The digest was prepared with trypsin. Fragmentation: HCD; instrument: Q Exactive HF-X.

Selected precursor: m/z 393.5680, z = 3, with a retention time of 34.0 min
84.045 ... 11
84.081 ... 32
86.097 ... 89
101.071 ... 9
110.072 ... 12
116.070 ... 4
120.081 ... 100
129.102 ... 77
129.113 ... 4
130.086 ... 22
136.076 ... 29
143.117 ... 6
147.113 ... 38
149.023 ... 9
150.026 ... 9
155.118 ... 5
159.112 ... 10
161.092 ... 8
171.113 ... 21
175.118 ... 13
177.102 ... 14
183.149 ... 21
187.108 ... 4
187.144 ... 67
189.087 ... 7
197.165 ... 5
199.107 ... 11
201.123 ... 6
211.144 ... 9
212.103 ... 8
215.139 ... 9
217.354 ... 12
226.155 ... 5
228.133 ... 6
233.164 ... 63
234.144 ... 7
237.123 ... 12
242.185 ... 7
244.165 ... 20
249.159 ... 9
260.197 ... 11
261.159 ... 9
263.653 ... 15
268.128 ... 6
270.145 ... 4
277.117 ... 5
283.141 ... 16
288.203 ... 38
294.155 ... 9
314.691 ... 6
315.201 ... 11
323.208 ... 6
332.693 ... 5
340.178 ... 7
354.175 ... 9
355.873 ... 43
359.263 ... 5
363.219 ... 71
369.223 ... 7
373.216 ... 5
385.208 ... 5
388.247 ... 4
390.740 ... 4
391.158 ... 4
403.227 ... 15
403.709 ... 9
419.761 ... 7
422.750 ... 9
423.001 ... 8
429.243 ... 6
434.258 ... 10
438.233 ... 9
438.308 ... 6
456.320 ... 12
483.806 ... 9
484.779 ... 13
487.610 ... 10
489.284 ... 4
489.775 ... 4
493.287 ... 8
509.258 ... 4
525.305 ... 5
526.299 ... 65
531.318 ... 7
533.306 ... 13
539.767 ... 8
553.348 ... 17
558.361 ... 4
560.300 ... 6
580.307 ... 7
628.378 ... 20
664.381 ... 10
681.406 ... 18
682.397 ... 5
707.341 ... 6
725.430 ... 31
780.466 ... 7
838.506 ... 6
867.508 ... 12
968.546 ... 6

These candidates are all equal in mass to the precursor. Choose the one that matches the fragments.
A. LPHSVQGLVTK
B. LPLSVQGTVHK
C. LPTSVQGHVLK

Best fit: C
b and y ion matches: 5 for A, 5 for B and 13 for C.

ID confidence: high, 99%
Fragment ions:
  84.05 immonium Q-NH3
  84.08 immonium K-NH3
  86.10 immonium L/I
  101.07 immonium Q
  110.07 immonium H
  129.10 y1-H2O
  130.09 y1-NH3
  147.11 y1
  183.15 a2
  211.14 b2
  242.19 y2-H2O
  260.20 y2
  294.16 GHV internal
  332.69 y6-NH3 2+
  355.87 y10 3+
  359.26 y3
  385.21 PTSV internal
  390.74 y7 2+
  434.26 y8 2+
  484.78 y9 2+
  533.31 y10 2+
  553.35 y5
  664.38 y6-NH3
  681.41 y6
  780.47 y7
  867.51 y8
  968.55 y9
Further peaks fit a co-eluting peptide: TLKLPPKDLR, charge 3, m/z 394.25; its peaks: y1 175.12, b2 215.14, y2 288.20, y3 403.23, b4 456.32, y5 628.38, y6 725.43